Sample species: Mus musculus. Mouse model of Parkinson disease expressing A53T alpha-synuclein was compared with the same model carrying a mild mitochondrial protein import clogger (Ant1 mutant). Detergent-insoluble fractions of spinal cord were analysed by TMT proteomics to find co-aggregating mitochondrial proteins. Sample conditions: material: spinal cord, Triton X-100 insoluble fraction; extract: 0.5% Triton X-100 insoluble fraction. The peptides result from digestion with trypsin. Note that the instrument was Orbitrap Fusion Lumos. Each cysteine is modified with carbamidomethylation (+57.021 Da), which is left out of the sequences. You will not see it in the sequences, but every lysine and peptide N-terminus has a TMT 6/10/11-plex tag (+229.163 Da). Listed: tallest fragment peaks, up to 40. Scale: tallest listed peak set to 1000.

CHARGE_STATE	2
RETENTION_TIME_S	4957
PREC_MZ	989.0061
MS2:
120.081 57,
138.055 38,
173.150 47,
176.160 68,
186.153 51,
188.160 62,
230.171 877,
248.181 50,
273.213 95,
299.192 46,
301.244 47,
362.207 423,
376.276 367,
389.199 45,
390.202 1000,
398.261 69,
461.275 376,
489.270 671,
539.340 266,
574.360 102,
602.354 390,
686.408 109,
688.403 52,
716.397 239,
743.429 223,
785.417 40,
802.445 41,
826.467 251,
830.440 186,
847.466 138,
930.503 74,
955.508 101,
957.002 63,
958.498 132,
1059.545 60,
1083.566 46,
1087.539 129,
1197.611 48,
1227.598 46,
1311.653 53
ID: CVINNQEM[Oxidation]GFYK [very strong, 99%]
Chemical formula: C81[13C]8H139N19[15N]2O25S2
Calculated mass: 1975.9901 Da
Precursor error: +3.8 ppm
Intensity explained: 89%
Cleavages seen: 11 of 11
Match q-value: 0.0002
From protein: Spectrin beta chain, non-erythrocytic 1 (Sptbn1, Q62261)
Taxon: Mus musculus
Peak identities:
ion	m/z
F immonium	120.081
cleaved tag	230.171
a1	362.207
y1	376.276
b1	390.202
a2	461.275
b2	489.270
y2	539.340
a3	574.360
b3	602.354
y3	686.408
a4	688.403
b4	716.397
y4	743.429
a5	802.445
y5-CH4SO	826.467
b5	830.440
a6	930.503
y6-CH4SO	955.508
p-CH4SO++	957.002
b6	958.498
a7	1059.545
y7-CH4SO	1083.566
b7	1087.539
y8-CH4SO	1197.611
b9-CH4SO	1227.598
y9-CH4SO	1311.653